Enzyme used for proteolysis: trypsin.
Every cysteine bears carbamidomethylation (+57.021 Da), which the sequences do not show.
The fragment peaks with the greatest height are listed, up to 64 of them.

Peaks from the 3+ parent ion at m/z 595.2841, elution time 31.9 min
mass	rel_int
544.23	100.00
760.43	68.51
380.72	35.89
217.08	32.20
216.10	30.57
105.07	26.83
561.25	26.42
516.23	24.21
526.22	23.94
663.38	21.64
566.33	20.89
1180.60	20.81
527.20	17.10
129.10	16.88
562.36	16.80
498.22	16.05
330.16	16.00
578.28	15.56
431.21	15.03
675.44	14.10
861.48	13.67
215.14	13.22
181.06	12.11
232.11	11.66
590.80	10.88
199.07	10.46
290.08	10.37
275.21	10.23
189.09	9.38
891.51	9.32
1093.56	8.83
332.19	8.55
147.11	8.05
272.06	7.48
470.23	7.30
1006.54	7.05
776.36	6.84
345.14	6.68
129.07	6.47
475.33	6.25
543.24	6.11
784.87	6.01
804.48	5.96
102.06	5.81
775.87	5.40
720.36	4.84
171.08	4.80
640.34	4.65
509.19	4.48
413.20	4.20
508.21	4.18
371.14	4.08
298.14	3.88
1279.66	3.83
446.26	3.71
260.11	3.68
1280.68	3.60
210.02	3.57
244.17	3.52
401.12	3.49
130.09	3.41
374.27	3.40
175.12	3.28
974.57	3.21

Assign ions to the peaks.
y1 +K = 147.11 | y2 +K = 275.21 | y3 +V = 374.27 | y4 +T = 475.33 | y5 +S = 562.36 | y6 +L = 675.44 | y7 +E = 804.48 | y8 +S = 891.51 | y8(2+) = 446.26 | y9 +D = 1006.54 | y10 +S = 1093.56 | y11 +S = 1180.60 | y11(2+) = 590.80 | y12 +V = 1279.66 | y12(2+) = 640.34 | y13(2+) +C = 720.36 | y14(2+) +E = 784.87 | b2 +SQ = 216.10 | b3 +E = 345.14 | y1-H2O = 129.10 | y1-NH3 = 130.09 | y14-H2O(2+) = 775.87 | y14-NH3(2+) = 776.36 | b2-NH3 = 199.07 | immonium E = 102.06 | y12 M+1 = 1280.68

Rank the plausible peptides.
SQECVSSDSELSTVKK
Reliability: 99%
Other possibilities: -
Further peaks fit a co-eluting peptide: SEITPPPPQPK (2+), giving b2 = 217.08 | y2 = 244.17 | b3 = 330.16 | b4 = 431.21 | y5 = 566.33 | y6 = 663.38 | y7 = 760.43 | y8 = 861.48 | y9 = 974.57